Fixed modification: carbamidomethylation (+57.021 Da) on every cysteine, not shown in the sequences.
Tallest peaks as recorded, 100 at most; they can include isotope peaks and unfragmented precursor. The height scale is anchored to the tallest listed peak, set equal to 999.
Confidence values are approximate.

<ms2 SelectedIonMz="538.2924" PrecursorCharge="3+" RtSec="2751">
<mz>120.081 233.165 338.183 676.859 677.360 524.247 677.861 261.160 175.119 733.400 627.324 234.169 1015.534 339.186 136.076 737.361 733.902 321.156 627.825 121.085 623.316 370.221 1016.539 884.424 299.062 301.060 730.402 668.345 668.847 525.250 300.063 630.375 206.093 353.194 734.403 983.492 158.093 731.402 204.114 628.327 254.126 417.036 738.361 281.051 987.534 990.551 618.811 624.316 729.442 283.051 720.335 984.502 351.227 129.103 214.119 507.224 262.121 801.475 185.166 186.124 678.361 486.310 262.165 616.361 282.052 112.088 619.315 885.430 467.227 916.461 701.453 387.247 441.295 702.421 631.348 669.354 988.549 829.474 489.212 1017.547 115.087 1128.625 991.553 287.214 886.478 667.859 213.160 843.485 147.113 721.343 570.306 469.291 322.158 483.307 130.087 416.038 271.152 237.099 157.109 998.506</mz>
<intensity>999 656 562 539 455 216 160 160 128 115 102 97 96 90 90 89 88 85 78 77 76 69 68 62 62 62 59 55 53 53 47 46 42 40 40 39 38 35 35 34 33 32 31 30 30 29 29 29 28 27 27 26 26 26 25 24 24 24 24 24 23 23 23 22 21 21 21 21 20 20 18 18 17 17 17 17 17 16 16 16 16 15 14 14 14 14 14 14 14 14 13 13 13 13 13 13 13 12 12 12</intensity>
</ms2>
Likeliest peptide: FLVNRVQ(deam)DHIQSR
Confidence: tentative
Not ruled out: FLVNRVQDHIQ(deam)SR (tentative)
These differ only in where the modification sits.
Organism: Homo sapiens
Peaks accounted for (first sequence):
- 175.119: y(1) +R
- 884.424: y(7)
- 983.492: y(8) +V
- 570.306: y(9)++ +R
- 627.324: y(10)++ +N
- 676.859: y(11)++ +V
- 733.400: y(12)++ +L
- 261.160: b(2) +FL
- 630.375: b(5) +VNR
- 729.442: b(6) +V
- 157.109: y(1)-H2O
- 158.093: y(1)-NH3
- 618.811: y(10)-NH3++
- 668.345: y(11)-NH3++
- 233.165: a(2)
- 701.453: a(6)
- 185.166: internal LV-CO
- 186.124: internal VN-CO
- 213.160: internal LV
- 214.119: internal VN
- 271.152: internal NR
- 370.221: internal VNR
- 469.291: internal VNRV
- 483.307: internal LVNR
- 112.088: R-NH3 immonium
- 120.081: F immonium
- 121.085: F immonium 13C
- 234.169: a(2) 13C
- 262.165: b(2) 13C
- 619.315: y(10)-NH3++ 13C
- 627.825: y(10)++ 13C
- 628.327: y(10)++ 13C2
- 668.847: y(11)-NH3++ 13C
- 669.354: y(11)-NH3++ 13C2
- 677.360: y(11)++ 13C
- 677.861: y(11)++ 13C2
- 678.361: y(11)++ 13C3
- 733.902: y(12)++ 13C
- 734.403: y(12)++ 13C2
- 885.430: y(7) 13C
- 984.502: y(8) 13C

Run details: In terms of species, the sample is from Homo sapiens. The proteins had been digested by trypsin. The spectra were recorded with HCD fragmentation.